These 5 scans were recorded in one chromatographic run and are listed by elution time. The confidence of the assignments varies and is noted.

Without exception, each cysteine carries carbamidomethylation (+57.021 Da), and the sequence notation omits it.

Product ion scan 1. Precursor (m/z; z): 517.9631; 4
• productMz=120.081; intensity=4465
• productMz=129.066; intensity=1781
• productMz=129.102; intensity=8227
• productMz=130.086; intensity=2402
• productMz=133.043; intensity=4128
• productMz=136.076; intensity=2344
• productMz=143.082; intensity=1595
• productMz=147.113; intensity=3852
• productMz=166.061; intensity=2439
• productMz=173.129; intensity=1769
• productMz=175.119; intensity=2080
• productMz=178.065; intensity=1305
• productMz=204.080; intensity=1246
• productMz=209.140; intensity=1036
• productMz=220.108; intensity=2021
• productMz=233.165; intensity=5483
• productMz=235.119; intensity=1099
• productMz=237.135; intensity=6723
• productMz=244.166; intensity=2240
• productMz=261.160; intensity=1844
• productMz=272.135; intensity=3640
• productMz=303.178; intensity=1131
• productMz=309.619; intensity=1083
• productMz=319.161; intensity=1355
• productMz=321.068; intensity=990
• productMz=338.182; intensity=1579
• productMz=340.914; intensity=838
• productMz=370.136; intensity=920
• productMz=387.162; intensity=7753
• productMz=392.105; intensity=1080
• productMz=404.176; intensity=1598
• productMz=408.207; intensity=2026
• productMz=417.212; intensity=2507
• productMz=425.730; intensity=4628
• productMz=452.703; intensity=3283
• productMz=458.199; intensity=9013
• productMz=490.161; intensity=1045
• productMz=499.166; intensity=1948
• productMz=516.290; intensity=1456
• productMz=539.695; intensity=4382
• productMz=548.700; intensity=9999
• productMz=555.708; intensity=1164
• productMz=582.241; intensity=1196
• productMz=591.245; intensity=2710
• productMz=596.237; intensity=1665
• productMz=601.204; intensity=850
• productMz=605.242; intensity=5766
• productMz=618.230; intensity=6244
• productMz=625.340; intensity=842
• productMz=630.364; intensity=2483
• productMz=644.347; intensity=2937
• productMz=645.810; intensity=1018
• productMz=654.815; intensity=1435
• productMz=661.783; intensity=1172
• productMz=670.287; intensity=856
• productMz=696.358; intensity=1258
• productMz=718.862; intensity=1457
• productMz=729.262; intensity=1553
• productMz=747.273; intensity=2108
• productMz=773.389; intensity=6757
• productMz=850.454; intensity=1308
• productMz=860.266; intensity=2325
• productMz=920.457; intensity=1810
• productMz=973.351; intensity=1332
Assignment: VHTECCHGDLLECADD[Dehydrated]R (prob. 0.90)
Modifications: dehydration on D16 | Backbone bonds with an ion: 10 of 16 | Source protein: Albumin (ALB, P02768) | Species: Homo sapiens
Annotation: imm C(cam) (133.043); y1 (175.119); a2 (209.140); b2 (237.135); y2 (272.135); y5++ (309.619); b3 (338.182); y3-NH3 (370.136); y3 (387.162); y4 (458.199); b9-H2O++ (539.695); b9++ (548.700); b10-H2O++ (596.237); y5-NH3 (601.204); b10++ (605.242); y5 (618.230); b11++ (661.783); y6-H2O (729.262); y6 (747.273)

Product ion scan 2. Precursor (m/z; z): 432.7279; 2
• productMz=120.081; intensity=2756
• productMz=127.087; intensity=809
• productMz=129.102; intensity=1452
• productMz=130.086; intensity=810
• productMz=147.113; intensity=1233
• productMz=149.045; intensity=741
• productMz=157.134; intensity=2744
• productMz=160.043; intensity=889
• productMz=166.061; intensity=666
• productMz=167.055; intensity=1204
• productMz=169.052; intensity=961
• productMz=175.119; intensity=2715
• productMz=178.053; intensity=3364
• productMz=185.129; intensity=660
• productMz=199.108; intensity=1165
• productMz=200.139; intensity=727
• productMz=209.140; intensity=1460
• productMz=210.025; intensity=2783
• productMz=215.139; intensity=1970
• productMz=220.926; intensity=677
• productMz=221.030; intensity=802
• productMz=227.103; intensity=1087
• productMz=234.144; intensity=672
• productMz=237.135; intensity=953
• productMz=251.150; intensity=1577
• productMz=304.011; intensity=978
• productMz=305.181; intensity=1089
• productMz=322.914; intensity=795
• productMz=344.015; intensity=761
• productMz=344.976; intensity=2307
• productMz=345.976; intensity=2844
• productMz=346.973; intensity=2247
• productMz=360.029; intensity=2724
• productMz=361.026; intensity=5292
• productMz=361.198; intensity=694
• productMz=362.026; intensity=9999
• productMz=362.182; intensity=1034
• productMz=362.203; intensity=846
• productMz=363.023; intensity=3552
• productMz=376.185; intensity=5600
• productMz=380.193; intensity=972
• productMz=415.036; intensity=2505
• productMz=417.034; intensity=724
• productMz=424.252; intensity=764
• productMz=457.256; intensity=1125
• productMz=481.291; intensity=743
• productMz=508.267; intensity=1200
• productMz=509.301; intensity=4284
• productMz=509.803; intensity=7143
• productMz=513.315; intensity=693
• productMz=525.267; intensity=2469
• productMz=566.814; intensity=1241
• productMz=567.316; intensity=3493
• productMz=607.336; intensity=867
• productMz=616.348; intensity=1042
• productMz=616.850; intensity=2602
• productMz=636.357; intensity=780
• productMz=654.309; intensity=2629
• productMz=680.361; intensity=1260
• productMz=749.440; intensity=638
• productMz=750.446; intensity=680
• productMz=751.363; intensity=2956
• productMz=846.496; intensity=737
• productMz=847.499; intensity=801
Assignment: LPEYGGTK (prob. 0.90)
Modifications: none | Backbone bonds with an ion: 6 of 7 | Source protein: 10 kDa heat shock protein, mitochondrial (HSPE1, P61604) | Species: Homo sapiens
Annotation: y1-H2O (129.102); y1-NH3 (130.086); y1 (147.113); y3 (305.181); y4 (362.203); y7++ (376.185); y5 (525.267); y6 (654.309); y7 (751.363)

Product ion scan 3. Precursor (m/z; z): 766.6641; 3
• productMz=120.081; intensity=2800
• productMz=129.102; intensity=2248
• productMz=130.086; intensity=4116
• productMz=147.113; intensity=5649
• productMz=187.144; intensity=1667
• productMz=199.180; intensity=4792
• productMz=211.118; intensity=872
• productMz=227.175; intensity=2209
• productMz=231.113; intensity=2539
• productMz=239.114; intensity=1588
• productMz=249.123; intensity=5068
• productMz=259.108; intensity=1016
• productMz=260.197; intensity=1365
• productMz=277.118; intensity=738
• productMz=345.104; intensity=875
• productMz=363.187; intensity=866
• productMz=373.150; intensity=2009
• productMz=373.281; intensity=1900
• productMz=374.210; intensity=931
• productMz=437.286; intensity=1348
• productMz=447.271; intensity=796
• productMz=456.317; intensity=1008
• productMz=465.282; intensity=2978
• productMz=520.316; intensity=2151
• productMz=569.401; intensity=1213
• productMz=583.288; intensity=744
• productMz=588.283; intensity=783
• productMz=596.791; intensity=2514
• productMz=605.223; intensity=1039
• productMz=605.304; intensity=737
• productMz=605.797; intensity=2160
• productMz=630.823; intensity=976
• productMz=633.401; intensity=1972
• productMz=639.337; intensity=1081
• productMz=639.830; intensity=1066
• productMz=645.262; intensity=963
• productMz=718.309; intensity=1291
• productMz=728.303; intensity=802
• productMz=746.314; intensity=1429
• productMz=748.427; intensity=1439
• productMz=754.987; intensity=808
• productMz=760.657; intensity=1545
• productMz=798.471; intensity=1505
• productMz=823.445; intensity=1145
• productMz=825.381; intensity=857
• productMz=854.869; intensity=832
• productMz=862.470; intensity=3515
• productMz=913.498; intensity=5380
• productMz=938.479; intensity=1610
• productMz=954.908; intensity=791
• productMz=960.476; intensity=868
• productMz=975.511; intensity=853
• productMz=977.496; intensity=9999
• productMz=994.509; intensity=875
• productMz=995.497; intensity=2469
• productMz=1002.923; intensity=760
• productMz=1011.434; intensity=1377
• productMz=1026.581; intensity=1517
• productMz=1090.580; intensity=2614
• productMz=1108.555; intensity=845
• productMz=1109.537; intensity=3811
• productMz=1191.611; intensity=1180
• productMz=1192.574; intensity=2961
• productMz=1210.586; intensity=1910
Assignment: EFNAETFTFHADICTLSEK + a calcium ion in place of two protons (+37.947 Da) (site open) (prob. 0.25)
Annotation: imm F (120.081); y1-H2O (129.102); y1-NH3 (130.086); y1 (147.113); a2 (249.123); b2-H2O (259.108); b2 (277.118); y3 (363.187); b3-H2O (373.150); parent-H2O+++ (760.657); b17-H2O++ (1002.923); y17++ (1011.434)

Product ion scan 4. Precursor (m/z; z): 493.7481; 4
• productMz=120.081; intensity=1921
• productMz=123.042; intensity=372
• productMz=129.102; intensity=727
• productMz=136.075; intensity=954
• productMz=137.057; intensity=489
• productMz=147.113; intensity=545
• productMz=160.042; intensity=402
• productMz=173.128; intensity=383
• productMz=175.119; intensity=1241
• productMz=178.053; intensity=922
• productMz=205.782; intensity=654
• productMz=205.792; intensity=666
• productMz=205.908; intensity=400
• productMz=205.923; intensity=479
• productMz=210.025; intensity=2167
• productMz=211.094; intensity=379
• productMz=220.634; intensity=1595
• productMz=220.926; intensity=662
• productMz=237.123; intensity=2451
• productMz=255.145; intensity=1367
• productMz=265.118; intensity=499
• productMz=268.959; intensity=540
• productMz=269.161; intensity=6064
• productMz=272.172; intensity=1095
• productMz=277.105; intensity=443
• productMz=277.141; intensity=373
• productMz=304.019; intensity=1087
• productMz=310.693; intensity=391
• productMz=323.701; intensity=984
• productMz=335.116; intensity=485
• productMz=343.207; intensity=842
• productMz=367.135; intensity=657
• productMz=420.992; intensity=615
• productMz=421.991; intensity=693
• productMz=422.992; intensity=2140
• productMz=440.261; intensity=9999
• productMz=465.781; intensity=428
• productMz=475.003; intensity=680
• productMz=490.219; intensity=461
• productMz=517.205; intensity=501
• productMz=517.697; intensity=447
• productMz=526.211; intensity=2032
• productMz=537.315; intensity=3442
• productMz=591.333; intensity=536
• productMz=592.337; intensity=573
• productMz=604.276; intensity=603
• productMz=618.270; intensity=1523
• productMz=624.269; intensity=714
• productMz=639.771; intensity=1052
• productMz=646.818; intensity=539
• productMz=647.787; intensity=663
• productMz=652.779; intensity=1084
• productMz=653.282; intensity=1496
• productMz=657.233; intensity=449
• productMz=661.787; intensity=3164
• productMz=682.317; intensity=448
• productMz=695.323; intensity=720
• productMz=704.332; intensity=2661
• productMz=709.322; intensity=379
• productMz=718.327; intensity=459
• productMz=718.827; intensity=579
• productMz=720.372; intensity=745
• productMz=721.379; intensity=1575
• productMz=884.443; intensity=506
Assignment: DNHLLGTFDLTGIPPAPR plus a potassium ion in place of a proton (+37.956 Da), site not determined (prob. 0.40)
Annotation: imm F (120.081); y1 (175.119); y4++ (220.634); y2-NH3 (255.145); y5++ (269.161); y2 (272.172); y3 (343.207); y4 (440.261); b9-H2O++ (517.205); b9-NH3++ (517.697); b9++ (526.211); y5 (537.315); b12-NH3++ (653.282); b12++ (661.787); b13-H2O++ (709.322); b13++ (718.327); b13++ 13C (718.827)

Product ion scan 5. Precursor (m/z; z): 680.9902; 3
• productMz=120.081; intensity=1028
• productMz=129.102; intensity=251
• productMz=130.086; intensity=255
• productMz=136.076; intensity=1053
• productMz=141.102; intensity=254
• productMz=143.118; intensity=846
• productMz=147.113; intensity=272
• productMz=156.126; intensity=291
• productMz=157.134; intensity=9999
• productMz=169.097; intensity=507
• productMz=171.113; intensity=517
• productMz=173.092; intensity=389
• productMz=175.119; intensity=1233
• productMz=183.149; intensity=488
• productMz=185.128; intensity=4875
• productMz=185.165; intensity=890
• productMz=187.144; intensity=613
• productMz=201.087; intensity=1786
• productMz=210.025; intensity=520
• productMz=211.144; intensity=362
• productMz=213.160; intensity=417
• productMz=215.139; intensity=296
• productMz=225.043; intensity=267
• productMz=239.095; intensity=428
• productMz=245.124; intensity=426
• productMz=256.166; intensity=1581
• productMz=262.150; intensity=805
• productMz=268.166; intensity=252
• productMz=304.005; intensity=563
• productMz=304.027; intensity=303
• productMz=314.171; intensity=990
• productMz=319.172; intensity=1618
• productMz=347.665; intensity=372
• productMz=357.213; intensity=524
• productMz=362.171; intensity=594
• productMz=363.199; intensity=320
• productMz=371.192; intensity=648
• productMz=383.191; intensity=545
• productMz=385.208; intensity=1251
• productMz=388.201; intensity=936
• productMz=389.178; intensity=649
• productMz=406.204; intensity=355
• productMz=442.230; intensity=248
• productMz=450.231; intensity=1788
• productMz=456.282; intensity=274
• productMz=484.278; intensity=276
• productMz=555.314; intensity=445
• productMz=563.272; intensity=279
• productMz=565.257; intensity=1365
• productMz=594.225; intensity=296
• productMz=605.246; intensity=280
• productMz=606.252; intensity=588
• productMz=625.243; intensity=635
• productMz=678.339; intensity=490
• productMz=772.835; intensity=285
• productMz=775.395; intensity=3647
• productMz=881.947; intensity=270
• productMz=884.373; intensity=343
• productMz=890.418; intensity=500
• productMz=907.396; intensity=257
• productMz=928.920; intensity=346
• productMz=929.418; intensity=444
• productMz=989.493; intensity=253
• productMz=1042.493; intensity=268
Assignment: no reliable match

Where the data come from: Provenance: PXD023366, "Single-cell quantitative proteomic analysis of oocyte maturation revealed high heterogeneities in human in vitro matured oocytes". The sample was taken from Homo sapiens. Experimental condition: material: oocyte (single cell); time: metaphase II; treatment: in vivo maturation. Protease: trypsin. How were the spectra acquired? On Q Exactive HF, using HCD.